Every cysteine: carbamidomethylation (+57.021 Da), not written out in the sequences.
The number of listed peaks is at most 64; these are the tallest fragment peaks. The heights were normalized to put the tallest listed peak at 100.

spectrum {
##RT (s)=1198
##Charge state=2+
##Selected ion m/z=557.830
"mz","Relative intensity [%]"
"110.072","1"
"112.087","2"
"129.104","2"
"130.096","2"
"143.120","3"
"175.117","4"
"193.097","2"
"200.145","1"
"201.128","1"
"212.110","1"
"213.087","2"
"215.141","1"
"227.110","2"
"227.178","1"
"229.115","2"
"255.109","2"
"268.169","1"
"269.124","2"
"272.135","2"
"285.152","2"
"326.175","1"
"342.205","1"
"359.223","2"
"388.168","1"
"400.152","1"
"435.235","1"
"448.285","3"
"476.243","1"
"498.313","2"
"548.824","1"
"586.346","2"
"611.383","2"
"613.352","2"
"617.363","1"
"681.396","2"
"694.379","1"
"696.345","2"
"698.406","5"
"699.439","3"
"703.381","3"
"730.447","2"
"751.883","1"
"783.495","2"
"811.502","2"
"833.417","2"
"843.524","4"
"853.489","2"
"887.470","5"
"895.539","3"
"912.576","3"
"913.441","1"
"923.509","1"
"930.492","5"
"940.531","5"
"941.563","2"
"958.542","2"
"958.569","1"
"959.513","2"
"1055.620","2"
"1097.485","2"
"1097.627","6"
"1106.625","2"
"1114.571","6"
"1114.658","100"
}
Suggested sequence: RDILISLER
How sure: 0.99
Chemical formula: C48H87N15O15 | Backbone bonds with an ion: 8 of 8 | Source protein: Uncharacterized protein (TASK_LOCUS9884, A0A0R3WG90) | Measured neutral mass: 1113.645 Da | Residues the ladder does not order: none
Matched peaks: y1 175.12 | y5 617.36 | y6 730.45 | y7 843.52 | y8 958.57 | b2 272.14 | b4 498.31 | b5 611.38 | b6 698.41 | b7 811.50 | b8 940.53 | b2-NH3 255.11 | b6-NH3 681.40 | b8-NH3 923.51 | parent-H2O 2+ 548.82 | parent 1114.66 | imm. R-NH3 112.09

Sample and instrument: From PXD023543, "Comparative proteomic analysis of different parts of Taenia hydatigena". Source organism: Taenia hydatigena. Digestion protease: trypsin. Acquisition was done on TripleTOF 5600.